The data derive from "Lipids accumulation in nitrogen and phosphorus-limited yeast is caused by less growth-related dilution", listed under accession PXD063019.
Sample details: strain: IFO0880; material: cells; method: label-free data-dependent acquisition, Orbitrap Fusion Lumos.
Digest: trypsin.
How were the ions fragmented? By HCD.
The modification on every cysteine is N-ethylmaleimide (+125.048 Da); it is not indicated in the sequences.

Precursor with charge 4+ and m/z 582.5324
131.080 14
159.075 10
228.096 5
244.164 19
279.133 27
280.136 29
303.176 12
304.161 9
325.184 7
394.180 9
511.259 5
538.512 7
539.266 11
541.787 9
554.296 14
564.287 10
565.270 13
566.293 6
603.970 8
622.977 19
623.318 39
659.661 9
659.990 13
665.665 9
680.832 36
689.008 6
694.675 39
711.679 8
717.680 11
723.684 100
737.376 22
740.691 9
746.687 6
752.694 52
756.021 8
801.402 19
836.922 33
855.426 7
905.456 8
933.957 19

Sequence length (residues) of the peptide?
The peptide is 22 residues long.

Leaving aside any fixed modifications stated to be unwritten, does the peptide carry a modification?
No.

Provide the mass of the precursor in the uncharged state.
2326.100 Da, where the mass equals 4 times (m/z − 1.00728).

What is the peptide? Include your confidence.
ASSSQGHAQIDYARPPSAAEQR (prob. 0.99)

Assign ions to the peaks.
131.080 a2
159.075 b2
228.096 b3-H2O
303.176 y2
394.180 int(QGHA)
541.787 y10++
603.970 y16+++
622.977 y17+++
623.318 y11++
665.665 y18+++
680.832 y12++
694.675 y19+++
723.684 y20+++
737.376 y13++
752.694 y21+++
801.402 y14++
836.922 y15++
855.426 y8
905.456 y16++
933.957 y17++